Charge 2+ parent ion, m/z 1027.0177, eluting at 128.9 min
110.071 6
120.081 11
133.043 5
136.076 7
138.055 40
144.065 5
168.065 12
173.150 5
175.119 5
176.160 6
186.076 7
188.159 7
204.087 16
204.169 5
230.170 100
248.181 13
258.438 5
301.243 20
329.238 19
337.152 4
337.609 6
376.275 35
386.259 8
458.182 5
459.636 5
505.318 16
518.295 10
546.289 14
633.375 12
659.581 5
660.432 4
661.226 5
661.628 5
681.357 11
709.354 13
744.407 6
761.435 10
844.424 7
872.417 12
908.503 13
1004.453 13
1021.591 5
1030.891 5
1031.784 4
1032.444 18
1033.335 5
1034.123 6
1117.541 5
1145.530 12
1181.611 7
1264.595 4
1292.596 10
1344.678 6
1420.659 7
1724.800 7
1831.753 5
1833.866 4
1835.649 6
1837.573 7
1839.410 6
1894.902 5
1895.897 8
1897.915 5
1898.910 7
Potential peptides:
- [TMT6plex]-VGC[Carbamidomethyl]YYC[Carbamidomethyl]LFQQEK[TMT6plex] [firm, 99%]
Monoisotopic mass: 2052.0214 Da
Share of listed intensity explained: 62%
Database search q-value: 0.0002
Neutral mass: 2052.021 Da
Stretches of unproven order: none
Annotation: {"y(1)": 376.28, "y(2)": 505.32, "y(3)": 633.38, "y(4)": 761.44, "y(5)": 908.50, "y(6)": 1021.59, "y(7)": 1181.61, "y(8)": 1344.68, "y(11)": 1724.80, "b(1)": 329.24, "b(2)": 386.26, "b(3)": 546.29, "b(4)": 709.35, "b(5)": 872.42, "b(6)": 1032.44, "b(7)": 1145.53, "b(8)": 1292.60, "b(9)": 1420.66, "y(4)-NH3": 744.41, "a(1)": 301.24, "a(3)": 518.30, "a(4)": 681.36, "a(5)": 844.42, "a(6)": 1004.45, "a(7)": 1117.54, "immonium F": 120.08, "immonium C(cam)": 133.04, "immonium Y": 136.08, "whole tag": 230.17}

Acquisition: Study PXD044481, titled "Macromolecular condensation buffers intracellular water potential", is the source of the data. Sample source (organism): Mus musculus. The proteins underwent trypsin digestion. How were the spectra acquired? On Q Exactive, using HCD.